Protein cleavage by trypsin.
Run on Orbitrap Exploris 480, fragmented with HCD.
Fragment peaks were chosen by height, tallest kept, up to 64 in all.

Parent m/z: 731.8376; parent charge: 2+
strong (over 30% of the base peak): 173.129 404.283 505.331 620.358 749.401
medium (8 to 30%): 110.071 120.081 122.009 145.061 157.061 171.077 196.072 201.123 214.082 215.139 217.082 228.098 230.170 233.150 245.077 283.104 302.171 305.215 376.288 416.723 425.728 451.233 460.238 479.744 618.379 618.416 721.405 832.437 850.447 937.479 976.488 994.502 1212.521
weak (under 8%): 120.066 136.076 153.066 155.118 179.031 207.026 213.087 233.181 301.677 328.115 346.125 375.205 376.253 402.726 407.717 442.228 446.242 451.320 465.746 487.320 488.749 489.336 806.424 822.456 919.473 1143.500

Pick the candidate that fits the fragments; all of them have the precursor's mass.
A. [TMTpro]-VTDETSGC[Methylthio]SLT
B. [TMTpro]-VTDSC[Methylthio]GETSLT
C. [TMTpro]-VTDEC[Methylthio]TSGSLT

[TMTpro]-VTDETSGC[Methylthio]SLT, labeled A.

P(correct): 0.99
What each peak is:
b3: 620.358
b4: 749.401
b1: 404.283
b2: 505.331
int. SL-CO: 173.129
b5: 850.447
b7: 994.502
int. SG: 145.061
b5-H2O: 832.437
y2-H2O: 215.139
whole tag: 305.215
a4: 721.405
a1: 376.288
b6: 937.479
b9-H2O: 1212.521
int. SL: 201.123
y3-H2O: 302.171
int. DE: 245.077
int. TD: 217.082
y2: 233.150
b7-H2O: 976.488
b6-H2O: 919.473
y1: 120.066
b8: 1143.500
int. GC[Methylthio]: 207.026
int. TDE: 346.125
int. GC[Methylthio]-CO: 179.031
int. TDE-H2O: 328.115
b2-H2O: 487.320
a5: 822.456